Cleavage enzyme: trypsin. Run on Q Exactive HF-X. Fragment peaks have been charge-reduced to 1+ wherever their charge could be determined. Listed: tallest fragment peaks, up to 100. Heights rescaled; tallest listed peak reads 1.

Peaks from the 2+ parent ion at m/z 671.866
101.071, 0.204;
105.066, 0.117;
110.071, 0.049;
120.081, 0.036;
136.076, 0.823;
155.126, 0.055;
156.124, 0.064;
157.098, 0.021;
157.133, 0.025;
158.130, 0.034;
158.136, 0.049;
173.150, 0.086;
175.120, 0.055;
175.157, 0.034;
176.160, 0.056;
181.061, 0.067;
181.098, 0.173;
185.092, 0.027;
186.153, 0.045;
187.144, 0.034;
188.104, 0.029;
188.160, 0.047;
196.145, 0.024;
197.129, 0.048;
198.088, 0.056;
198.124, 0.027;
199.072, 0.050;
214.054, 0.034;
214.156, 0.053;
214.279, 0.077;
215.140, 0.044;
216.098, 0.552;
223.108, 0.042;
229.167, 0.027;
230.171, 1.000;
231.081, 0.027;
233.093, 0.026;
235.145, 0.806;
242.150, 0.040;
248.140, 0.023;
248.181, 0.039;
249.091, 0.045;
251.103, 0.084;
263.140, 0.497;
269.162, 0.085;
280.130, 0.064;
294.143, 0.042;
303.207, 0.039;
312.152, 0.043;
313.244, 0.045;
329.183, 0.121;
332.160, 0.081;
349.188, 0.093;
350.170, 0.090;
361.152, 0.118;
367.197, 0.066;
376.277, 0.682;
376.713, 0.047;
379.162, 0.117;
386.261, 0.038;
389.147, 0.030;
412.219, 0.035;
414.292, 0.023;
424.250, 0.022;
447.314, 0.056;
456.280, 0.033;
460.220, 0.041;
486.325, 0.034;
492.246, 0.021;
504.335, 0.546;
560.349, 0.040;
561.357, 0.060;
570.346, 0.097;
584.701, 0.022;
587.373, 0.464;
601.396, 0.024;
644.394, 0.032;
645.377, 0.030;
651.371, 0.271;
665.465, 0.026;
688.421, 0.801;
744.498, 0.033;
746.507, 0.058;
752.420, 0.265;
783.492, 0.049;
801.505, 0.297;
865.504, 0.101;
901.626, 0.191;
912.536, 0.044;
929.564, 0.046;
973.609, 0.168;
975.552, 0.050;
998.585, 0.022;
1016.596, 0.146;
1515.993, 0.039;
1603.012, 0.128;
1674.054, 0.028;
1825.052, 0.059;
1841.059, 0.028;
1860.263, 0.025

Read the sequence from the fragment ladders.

The precursor has m/z 671.866 and charge 2+, which gives a neutral mass of 1341.717 Da.

The y ions, taken from the C-terminus, build up from water plus a proton (19.018):
y1 376.277: +357.259 = K(+229.16)
y2 504.335: +128.058 = Q
y3 651.371: +147.036 = M(+15.99)
y4 752.420: +101.049 = T
y5 865.504: +113.084 = L/I
Gap from the last y ion to MH+: 477.22 = a stretch of undetermined residues

b ladder, read from the N-terminal end, beginning with a proton (1.007):
b2 263.140: +262.133 = a gap, perhaps V + Y
b3 350.170: +87.030 = S

b 350.170 plus y 865.504 differs from the neutral mass plus two protons by 128.06 = Q

Putting the steps together: [gap 262.133]SQLTM[Oxidation]QK[TMT6plex]. This is not a full sequence. Mass does not tell L from I, so L stands for either.

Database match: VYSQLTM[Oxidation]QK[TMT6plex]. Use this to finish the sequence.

VY accounts for the 262.133 gap (calc. 262.132).
Its calculated mass is 1341.717 Da, and the precursor gives 1341.717.

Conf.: almost certain
Peaks accounted for: 376.277: y1, 504.335: y2, 651.371: y3, 752.420: y4, 376.713: y4^2, 865.504: y5, 263.140: b2, 350.170: b3, 486.325: y2-H2O, 587.373: y3-CH4SO, 688.421: y4-CH4SO, 801.505: y5-CH4SO, 424.250: y5-H2O^2, 929.564: y6-CH4SO, 975.552: y6-H2O, 1016.596: y7-CH4SO, 332.160: b3-H2O, 460.220: b4-H2O, 235.145: a2, 329.183: internal SQL, 361.152: internal YSQ-H2O, 379.162: internal YSQ, 492.246: internal YSQL, 101.071: immonium Q, 136.076: immonium Y, 230.171: cleaved tag